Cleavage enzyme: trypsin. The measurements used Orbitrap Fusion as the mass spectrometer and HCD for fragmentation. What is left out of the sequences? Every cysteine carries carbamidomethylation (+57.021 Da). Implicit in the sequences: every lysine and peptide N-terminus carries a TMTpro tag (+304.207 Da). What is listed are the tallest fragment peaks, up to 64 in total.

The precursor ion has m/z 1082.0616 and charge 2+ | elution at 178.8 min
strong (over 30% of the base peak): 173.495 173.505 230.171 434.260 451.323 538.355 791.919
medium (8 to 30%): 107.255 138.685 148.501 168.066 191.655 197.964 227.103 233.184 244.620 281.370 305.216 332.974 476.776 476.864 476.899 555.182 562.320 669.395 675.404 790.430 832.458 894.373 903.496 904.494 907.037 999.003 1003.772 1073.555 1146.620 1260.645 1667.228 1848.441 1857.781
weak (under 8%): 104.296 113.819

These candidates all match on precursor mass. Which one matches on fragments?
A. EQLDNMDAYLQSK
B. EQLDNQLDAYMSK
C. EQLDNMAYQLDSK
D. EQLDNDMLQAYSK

B: EQLDNQLDAYMSK.

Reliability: 0.99
Assigned peaks: 451.32 -> y1 | 538.36 -> y2 | 434.26 -> b1 | 305.22 -> intact tag | 790.43 -> b4 | 1073.56 -> parent-NH3 2+ | 669.40 -> y3 | 1260.65 -> b8 | 832.46 -> y4 | 903.50 -> y5 | 675.40 -> b3 | 562.32 -> b2